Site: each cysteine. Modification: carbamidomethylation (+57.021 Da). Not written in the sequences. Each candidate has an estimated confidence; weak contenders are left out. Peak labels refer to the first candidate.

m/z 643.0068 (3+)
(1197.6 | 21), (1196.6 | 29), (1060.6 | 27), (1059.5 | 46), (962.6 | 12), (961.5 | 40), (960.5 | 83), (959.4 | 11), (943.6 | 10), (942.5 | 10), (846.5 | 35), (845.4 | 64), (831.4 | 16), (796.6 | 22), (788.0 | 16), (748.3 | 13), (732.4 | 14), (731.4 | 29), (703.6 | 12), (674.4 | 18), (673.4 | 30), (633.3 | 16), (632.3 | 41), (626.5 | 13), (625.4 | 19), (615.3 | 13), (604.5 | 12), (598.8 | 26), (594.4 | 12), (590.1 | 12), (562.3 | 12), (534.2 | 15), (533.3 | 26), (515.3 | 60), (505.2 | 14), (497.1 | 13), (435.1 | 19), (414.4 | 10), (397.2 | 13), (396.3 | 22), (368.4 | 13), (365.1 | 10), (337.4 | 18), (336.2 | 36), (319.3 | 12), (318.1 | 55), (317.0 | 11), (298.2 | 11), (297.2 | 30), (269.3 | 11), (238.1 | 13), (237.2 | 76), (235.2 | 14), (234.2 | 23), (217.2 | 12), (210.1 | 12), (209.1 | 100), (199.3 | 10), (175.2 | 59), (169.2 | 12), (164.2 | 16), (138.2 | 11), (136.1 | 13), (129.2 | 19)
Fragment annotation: 175.2 is y1, 673.4 is y6, 845.4 is y8, 960.5 is y9, 1059.5 is y10, 1196.6 is y11, 598.8 is y11^2, 796.6 is y15^2, 237.2 is b2, 336.2 is b3, 217.2 is b4^2, 632.3 is b6, 731.4 is b7, 942.5 is y9-H2O, 318.1 is b3-H2O, 615.3 is b6-NH3, 209.1 is a2, 633.3 is b6 isotope, 732.4 is b7 isotope, 846.5 is y8 isotope, 961.5 is y9 isotope, 1060.6 is y10 isotope, 1197.6 is y11 isotope
Leading candidate: HVVPAQVHVN[Deamidated]GDAALKDR
How sure: 0.95
Precursor mass error: -4.5 ppm; Explained intensity: 58%; Backbone bonds with an ion: 10 of 17; Species: Homo sapiens; Observed mass: 1925.999 Da; Stretches of unproven order: H1-V2, A5-Q6, G11-D12, A13-D17

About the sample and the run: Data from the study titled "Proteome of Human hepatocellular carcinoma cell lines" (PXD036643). The biological source of the sample is Homo sapiens. Sample details: run type: fraction series; strain: HCCLM3; material: cultured cells; health: hepatocellular carcinoma; medium: DMEM with 10% fetal bovine serum; extract: whole-cell lysate tryptic peptides, high-pH reversed-phase fractionated; fraction: 3. Digestion was done with trypsin. Instrument: Q Exactive HF (fragmentation by HCD). Expect fragment mass errors of up to 0.5 m/z.